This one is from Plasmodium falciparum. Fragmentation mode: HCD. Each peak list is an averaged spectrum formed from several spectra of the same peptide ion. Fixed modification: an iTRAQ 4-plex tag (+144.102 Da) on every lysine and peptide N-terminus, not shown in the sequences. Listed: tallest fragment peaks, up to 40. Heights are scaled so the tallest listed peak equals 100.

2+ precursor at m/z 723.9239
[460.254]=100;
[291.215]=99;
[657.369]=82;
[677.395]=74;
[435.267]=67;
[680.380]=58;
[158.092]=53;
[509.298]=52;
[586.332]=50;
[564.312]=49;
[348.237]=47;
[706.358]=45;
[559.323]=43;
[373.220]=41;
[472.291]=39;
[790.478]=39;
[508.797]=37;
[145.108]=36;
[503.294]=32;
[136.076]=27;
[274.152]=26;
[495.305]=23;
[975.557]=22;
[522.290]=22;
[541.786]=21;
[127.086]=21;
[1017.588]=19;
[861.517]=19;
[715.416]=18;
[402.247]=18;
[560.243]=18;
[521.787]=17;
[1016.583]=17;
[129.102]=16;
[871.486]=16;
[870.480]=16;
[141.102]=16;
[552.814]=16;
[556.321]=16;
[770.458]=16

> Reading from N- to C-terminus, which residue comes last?
K, lysine.

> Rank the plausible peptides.
EVVNAIIESGK [99%]

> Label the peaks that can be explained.
whole tag = 145.108, b1 = 274.152, y1 = 291.215, y2 = 348.237, b2 = 373.220, y3 = 435.267, b3 = 472.291, y4 = 564.312, b4 = 586.332, b5 = 657.369, y5 = 677.395, precursor-NH3++ = 715.416, b6 = 770.458, y6 = 790.478, y7 = 861.517, y8 = 975.557

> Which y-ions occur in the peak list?
y1, y2, y3, y4, y5, y6, y7 and y8.

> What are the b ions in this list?
b1, b2, b3, b4, b5 and b6.

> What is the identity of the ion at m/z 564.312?
The identity of the m/z 564.312 peak is y4: the last 4 residues (ESGK), charge 1+.